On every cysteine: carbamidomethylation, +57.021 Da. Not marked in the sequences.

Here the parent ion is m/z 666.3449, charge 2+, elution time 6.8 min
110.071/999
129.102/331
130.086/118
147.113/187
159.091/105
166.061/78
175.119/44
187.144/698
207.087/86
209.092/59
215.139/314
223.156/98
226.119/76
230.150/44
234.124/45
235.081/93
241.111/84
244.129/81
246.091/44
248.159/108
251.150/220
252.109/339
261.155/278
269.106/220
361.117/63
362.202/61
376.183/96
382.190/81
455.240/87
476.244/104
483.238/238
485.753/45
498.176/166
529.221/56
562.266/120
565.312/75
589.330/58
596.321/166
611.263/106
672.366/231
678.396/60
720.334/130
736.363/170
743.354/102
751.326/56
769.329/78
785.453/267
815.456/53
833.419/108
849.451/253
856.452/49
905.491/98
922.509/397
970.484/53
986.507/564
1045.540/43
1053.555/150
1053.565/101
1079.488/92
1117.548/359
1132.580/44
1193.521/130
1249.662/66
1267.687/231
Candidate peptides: {"TIMHLM[Oxidation]INNTK": "confident"}
Mods: oxidation on M6; Chemical formula: C56H98N16O17S2; Theoretical neutral mass: 1330.6737 Da; Precursor mass error: +1.1 ppm; Share of listed intensity explained: 68%; Bond coverage: 9 of 10; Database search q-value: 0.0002
Fragment annotation: {"y1+ +K": 147.113, "y2+ +T": 248.159, "y3+ +N": 362.202, "y4+ +N": 476.244, "y5+ +I": 589.330, "y6+ +M[Oxidation]": 736.363, "y7+ +L": 849.451, "y8+ +H": 986.507, "y9+ +M": 1117.548, "b2+ +TI": 215.139, "b4+ +MH": 483.238, "b5+ +L": 596.321, "b6+ +M[Oxidation]": 743.354, "b7+ +I": 856.452, "b8+ +N": 970.484, "b8++": 485.753, "y1-H2O+": 129.102, "y1-NH3+": 130.086, "y2-H2O+": 230.150, "y6-CH4SO+": 672.366, "y7-CH4SO+": 785.453, "y8-CH4SO+": 922.509, "y9-CH4SO+": 1053.555, "a2+": 187.144, "a4+": 455.240, "internal-HL-CO": 223.156, "internal-MH-CO": 241.111, "internal-HL": 251.150, "internal-MH": 269.106, "internal-IMH": 382.190, "immonium H": 110.071}

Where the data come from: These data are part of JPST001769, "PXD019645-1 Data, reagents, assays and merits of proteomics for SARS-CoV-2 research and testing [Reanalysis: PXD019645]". The peptides come from proteins digested with trypsin. Recorded on Orbitrap Fusion Lumos.